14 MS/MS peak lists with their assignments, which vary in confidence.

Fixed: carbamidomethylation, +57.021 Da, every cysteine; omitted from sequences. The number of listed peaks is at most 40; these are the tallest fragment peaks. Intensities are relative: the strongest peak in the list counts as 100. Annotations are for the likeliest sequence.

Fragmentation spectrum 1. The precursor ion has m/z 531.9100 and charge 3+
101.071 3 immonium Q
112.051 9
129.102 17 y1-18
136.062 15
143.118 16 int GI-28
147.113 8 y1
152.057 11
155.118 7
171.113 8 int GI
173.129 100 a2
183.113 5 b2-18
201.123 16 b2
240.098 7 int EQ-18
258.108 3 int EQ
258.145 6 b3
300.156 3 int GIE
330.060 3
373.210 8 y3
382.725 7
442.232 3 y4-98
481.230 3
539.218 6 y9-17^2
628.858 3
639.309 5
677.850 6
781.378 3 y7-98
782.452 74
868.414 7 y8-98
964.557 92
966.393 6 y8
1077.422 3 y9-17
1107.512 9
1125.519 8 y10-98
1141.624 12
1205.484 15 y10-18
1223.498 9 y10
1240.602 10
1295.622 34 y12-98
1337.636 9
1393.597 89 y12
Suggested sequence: TVGIEQSTTHS[Phospho]PEK
Confidence: fairly high
Could also be: TVGIEQSTT[Phospho]HSPEK (very low); TVGIEQST[Phospho]THSPEK (very low)
Calculated monoisotopic mass: 1592.7083 Da
Bonds covered: 6 of 13
Taxon: Exaiptasia diaphana
Residues the ladder does not order: T1-V2, E5-Q6, S7-S11, P12-E13

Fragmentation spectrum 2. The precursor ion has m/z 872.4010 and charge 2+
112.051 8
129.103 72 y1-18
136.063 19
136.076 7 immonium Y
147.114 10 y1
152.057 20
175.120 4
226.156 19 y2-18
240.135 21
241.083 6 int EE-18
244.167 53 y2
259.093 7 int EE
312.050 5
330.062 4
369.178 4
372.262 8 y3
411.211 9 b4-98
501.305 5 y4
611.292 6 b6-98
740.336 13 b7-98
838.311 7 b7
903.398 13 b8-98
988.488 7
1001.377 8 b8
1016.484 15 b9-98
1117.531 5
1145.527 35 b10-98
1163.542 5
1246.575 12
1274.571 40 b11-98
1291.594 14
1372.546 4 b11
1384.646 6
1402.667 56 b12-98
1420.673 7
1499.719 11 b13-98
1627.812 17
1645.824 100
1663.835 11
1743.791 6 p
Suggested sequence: RGQS[Phospho]AEEYLEEKPK
Confidence: high
Calculated monoisotopic mass: 1742.7876 Da
Bonds covered: 6 of 13
Taxon: Exaiptasia diaphana
Residues the ladder does not order: R1-E7, L9-E10

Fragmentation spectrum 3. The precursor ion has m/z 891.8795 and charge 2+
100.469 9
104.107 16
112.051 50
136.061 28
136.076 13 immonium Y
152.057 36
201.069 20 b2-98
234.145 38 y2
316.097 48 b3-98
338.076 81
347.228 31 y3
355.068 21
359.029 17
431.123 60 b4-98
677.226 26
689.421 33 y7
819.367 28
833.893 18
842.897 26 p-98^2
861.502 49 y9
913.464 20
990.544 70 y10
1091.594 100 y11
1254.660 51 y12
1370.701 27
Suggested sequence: S[Phospho]MDDYTETASALALSK
Confidence: high
Calculated monoisotopic mass: 1781.7431 Da
Bonds covered: 7 of 15
Residues the ladder does not order: S1-D4, T8-A9, S10-A13, S15-K16

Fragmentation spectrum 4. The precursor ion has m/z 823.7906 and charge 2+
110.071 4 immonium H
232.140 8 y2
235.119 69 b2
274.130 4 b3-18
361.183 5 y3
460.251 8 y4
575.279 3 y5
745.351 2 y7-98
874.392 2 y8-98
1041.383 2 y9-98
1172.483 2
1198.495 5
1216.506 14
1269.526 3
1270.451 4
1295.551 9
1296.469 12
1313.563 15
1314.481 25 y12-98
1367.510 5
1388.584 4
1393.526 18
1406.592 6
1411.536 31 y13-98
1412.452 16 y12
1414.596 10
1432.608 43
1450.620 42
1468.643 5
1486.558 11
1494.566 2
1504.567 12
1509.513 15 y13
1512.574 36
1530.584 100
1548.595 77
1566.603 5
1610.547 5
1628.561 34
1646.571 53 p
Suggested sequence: HPGSES[Phospho]ETS[Phospho]DVEGR
Confidence: low
Could also be: HPGSES[Phospho]ET[Phospho]SDVEGR (very low); HPGS[Phospho]ESETS[Phospho]DVEGR (very low); HPGS[Phospho]ESET[Phospho]SDVEGR (very low)
Taxon: Exaiptasia diaphana

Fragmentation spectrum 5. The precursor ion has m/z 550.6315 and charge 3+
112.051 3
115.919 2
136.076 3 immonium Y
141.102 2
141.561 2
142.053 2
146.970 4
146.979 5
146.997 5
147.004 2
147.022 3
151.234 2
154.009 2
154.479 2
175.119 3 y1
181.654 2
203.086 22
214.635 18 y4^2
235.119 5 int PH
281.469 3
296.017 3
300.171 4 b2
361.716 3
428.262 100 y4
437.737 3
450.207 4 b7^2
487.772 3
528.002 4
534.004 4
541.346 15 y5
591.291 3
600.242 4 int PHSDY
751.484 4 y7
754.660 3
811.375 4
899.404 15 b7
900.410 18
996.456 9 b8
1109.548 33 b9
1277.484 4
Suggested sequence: IWPHSDYPLIPVGR
Confidence: fairly high
Calculated monoisotopic mass: 1648.8726 Da
Bonds covered: 6 of 13
Taxon: Exaiptasia diaphana
Residues the ladder does not order: I1-W2, P3-Y7, P11-G13

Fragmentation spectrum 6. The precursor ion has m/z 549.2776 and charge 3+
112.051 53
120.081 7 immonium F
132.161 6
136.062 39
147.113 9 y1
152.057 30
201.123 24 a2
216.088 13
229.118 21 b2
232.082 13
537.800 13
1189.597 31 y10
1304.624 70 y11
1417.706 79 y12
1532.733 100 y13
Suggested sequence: IDIDDANDNRPIFK
Confidence: fairly high
Calculated monoisotopic mass: 1644.8107 Da
Bonds covered: 5 of 13
Taxon: Exaiptasia diaphana
Residues the ladder does not order: D5-F13

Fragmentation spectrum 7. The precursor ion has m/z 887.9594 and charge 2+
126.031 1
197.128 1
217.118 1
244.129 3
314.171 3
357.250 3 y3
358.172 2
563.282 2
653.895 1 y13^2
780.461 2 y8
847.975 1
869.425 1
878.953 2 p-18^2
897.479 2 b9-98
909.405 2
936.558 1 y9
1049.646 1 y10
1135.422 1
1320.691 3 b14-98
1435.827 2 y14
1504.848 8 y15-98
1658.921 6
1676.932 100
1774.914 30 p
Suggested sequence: TAS[Phospho]EGSLLRPGPTAPIK
Confidence: medium
Could also be: T[Phospho]ASEGSLLRPGPTAPIK (very low)

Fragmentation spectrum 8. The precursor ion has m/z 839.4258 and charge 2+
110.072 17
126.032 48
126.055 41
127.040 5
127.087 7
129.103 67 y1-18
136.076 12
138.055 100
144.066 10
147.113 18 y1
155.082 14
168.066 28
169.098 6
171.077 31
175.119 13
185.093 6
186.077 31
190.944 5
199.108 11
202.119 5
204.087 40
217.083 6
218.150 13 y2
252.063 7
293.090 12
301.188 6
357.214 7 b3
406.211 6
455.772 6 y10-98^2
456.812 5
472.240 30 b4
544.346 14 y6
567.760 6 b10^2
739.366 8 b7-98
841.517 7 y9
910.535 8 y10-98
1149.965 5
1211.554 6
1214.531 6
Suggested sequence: KLDDPTS[Phospho]PTVLAAAAK
Confidence: fairly high
Calculated monoisotopic mass: 1676.8386 Da
Bonds covered: 6 of 15
Taxon: Exaiptasia diaphana
Residues the ladder does not order: K1-D3, P5-S7, P8-V10, L11-A14

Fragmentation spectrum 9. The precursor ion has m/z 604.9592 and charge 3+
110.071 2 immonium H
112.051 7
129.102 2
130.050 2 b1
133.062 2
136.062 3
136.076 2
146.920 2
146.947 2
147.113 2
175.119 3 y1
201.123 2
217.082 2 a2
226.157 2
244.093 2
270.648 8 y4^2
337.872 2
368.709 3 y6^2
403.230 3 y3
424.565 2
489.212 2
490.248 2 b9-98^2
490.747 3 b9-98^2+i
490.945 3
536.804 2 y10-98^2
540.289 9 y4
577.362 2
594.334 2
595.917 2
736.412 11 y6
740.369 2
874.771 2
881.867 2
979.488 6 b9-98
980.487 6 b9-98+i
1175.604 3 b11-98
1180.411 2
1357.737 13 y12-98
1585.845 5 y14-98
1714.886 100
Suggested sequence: [Acetyl]-SDIERPVS[Phospho]APVHLDR
Confidence: high
Calculated monoisotopic mass: 1811.8567 Da
Bonds covered: 5 of 14
Taxon: Exaiptasia diaphana
Residues the ladder does not order: D2-A9, P10-V11, L13-D14

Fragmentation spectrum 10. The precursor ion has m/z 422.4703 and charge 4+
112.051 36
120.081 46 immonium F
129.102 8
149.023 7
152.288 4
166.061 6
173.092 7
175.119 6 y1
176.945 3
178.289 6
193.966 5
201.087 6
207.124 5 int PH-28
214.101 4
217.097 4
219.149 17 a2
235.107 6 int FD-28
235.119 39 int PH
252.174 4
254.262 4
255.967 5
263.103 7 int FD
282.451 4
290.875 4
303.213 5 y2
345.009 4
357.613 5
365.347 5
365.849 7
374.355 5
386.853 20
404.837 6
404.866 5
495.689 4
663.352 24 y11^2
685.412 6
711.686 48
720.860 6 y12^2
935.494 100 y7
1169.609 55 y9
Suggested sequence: VFDGVPHPYDKEKR
Confidence: fairly high
Calculated monoisotopic mass: 1685.8526 Da
Bonds covered: 6 of 13
Taxon: Exaiptasia diaphana
Residues the ladder does not order: V1-F2, G4-V5, P6-H7, P8-E12

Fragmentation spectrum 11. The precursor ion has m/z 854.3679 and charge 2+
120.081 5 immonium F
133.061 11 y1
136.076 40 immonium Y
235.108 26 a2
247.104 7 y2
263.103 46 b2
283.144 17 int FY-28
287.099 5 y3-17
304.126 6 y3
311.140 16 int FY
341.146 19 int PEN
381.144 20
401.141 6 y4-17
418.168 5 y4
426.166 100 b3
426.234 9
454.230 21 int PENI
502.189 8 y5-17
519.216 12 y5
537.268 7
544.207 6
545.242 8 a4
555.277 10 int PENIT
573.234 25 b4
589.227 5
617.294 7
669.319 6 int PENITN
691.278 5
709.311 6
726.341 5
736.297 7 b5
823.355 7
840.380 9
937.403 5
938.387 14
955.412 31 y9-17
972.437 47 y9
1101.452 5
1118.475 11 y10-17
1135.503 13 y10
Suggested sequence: DFYFYPENITNGNN
Confidence: high
Calculated monoisotopic mass: 1706.7213 Da
Bonds covered: 9 of 13
Residues the ladder does not order: D1-F2, P6-I9

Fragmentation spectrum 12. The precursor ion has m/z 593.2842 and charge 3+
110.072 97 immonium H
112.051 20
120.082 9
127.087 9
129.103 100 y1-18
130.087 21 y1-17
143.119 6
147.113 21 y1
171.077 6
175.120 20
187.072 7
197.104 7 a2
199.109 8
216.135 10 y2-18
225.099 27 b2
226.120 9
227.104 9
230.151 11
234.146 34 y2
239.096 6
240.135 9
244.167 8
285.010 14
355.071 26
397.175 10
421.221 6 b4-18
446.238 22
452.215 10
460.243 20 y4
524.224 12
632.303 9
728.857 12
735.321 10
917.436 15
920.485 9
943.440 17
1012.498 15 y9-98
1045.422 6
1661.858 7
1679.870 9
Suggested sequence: HSLTKTPS[Phospho]KEEPESK
Confidence: low
Could also be: HSLTKT[Phospho]PSKEEPESK (low)

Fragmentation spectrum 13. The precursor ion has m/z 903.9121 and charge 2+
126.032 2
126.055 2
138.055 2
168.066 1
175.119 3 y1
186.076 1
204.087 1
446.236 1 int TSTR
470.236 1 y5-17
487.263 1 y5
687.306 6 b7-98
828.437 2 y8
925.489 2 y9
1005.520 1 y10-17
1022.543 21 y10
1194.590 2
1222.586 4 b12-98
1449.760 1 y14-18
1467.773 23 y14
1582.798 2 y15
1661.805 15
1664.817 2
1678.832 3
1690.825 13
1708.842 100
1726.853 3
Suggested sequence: GS[Phospho]DTSTRPPPPFPGASR
Confidence: fairly high
Calculated monoisotopic mass: 1805.8098 Da
Bonds covered: 7 of 16
Taxon: Exaiptasia diaphana
Residues the ladder does not order: G1-S2, T4-R7, P10-F12, P13-S16

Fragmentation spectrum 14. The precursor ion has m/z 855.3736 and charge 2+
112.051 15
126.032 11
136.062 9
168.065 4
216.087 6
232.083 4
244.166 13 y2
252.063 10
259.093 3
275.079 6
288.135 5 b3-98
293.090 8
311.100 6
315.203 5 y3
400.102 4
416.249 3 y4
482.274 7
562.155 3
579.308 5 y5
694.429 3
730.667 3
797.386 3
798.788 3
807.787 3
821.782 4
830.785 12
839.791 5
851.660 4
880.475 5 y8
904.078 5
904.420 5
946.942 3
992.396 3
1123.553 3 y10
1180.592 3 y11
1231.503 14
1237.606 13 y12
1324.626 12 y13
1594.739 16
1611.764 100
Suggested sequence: AS[Phospho]FSGGNESLTYTAPK
Confidence: fairly high
Calculated monoisotopic mass: 1708.7345 Da
Bonds covered: 9 of 15
Taxon: Exaiptasia diaphana
Residues the ladder does not order: A1-F3, N7-E8, S9-T11, P15-K16

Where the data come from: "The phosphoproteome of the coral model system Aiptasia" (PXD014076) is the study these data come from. Sample origin: Exaiptasia diaphana. The enzyme used for digestion was trypsin. Fragment peaks have been charge-reduced to 1+ wherever their charge could be determined.